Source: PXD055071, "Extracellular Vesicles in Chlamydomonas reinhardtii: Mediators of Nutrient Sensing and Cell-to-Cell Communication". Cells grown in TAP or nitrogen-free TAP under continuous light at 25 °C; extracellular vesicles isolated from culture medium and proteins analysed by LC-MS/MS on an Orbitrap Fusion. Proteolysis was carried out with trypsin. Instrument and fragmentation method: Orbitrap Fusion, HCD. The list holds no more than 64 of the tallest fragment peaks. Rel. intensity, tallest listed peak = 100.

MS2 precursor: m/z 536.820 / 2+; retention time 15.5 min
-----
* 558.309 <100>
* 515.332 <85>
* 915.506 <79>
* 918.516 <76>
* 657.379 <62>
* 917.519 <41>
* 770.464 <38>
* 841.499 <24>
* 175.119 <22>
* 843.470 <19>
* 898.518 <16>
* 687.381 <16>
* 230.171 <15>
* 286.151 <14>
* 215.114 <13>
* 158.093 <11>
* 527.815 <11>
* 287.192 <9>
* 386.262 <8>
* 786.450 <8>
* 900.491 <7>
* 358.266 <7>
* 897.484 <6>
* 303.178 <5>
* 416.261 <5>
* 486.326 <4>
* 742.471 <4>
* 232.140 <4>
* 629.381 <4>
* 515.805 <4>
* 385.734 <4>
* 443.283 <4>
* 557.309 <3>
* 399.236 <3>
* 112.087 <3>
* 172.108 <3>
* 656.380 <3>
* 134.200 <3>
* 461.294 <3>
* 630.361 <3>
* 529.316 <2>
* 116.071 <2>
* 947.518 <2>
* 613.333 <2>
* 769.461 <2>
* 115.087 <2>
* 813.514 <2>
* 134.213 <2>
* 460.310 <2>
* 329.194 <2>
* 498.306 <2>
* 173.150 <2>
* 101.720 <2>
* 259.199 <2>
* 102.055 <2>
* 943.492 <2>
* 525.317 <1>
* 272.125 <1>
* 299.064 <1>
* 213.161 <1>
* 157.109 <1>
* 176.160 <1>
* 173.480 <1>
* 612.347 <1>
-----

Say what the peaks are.
immonium R-NH3: 112.087
y1-H2O+: 157.109
y1-NH3+: 158.093
y1+: 175.119
int(VL): 213.161
y2-NH3+: 215.114
tag ion: 230.171
y2+: 232.140
a1+: 259.199
int(VGD): 272.125
y3-NH3+: 286.151
b1+: 287.192
y3+: 303.178
a2+: 358.266
b2+: 386.262
y4-NH3+: 399.236
y4+: 416.261
b3+: 443.283
y5-NH3+: 498.306
y5+: 515.332
precursor-H2O++: 527.815
b4+: 558.309
y6-H2O+: 612.347
y6-NH3+: 613.333
a5+: 629.381
y6+: 630.361
b5+: 657.379
y7+: 687.381
a6+: 742.471
b6+: 770.464
y8+: 786.450
b7+: 841.499
b8+: 898.518

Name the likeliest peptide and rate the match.
[TMT6plex]-GVGDVLAGR
Match confidence: 99%
Lower-ranked matches: none found

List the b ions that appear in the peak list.
b1, b2, b3, b4, b5, b6, b7 and b8.

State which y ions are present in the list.
y1, y2, y3, y4, y5, y6, y7 and y8.

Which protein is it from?
Elongation factor Tu, chloroplastic (CHLRE_12g498600v5, A0A2K3D3E1), residues 310 to 318; the same sequence is also encoded elsewhere (other genes: 2).